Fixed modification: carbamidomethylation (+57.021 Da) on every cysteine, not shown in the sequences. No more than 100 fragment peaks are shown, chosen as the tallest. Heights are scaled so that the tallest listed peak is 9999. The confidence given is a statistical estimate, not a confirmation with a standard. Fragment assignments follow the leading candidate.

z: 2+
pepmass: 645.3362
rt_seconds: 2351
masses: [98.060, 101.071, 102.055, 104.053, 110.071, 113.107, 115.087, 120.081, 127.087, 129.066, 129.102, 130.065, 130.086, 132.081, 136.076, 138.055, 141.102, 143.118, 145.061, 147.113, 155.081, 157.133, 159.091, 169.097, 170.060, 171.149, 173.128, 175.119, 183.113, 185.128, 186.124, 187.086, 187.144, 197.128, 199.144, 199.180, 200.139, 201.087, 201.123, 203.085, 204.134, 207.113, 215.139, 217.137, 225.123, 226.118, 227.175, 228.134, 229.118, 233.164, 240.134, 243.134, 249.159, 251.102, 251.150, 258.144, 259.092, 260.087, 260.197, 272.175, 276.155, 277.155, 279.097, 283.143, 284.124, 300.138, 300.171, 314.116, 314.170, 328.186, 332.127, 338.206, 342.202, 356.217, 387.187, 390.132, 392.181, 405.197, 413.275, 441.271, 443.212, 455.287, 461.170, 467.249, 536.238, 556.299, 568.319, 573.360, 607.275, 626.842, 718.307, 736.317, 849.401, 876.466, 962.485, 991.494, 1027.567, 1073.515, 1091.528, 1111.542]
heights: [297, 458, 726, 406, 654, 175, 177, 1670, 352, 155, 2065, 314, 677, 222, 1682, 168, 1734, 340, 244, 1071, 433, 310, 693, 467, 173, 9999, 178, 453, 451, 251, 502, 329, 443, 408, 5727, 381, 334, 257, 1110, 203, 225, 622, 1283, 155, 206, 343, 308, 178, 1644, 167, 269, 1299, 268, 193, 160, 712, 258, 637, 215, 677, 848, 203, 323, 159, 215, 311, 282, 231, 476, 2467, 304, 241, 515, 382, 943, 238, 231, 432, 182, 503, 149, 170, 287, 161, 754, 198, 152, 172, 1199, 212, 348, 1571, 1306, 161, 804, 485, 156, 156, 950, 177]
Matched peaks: 147.113 is y1 +K | 276.155 is y2 +E | 405.197 is y3 +E | 536.238 is y4 +M | 607.275 is y5 +A | 736.317 is y6 +E | 849.401 is y7 +I | 962.485 is y8 +L | 1091.528 is y9 +E | 199.144 is b2 +VV | 328.186 is b3 +E | 441.271 is b4 +L | 129.102 is y1-H2O | 130.086 is y1-NH3 | 258.144 is y2-H2O | 387.187 is y3-H2O | 718.307 is y6-H2O | 1073.515 is y9-H2O | 171.149 is a2 | 413.275 is a4 | 199.180 is internal LI-CO | 201.087 is internal EA | 201.123 is internal VE-CO | 203.085 is internal AM | 215.139 is internal EL-CO | 225.123 is internal EL-H2O | 227.175 is internal LI | 229.118 is internal VE | 243.134 is internal EL | 259.092 is internal EE | 314.116 is internal EAM-H2O | 314.170 is internal IEA | 332.127 is internal EAM | 338.206 is internal ELI-H2O | 342.202 is internal VEL | 356.217 is internal ELI | 390.132 is internal MEE | 455.287 is internal VELI | 461.170 is internal EAME | 102.055 is immonium E | 104.053 is immonium M
Rank 1: VVELIEAMEEK
Match confidence: confident, 99%
Modified residues: none | Theoretical neutral mass: 1288.6585 Da | Share of listed intensity explained: 67% | Bond coverage: 9 of 10 | Protein match: Large ribosomal subunit protein bL12 (rplL, B6ENR4) | Precursor neutral mass: 1288.658 Da | Specificity: one end was not made by the enzyme

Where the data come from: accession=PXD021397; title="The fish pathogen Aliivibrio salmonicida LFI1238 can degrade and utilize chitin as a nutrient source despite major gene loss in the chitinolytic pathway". In terms of species, the sample is from Aliivibrio salmonicida LFI1238. Conditions of this sample: strain: LFI1238; medium: minimal medium with 1% beta-chitin as sole carbon source; time: mid-exponential phase. Protein cleavage by trypsin. Acquisition details: instrument Q Exactive, fragmentation HCD.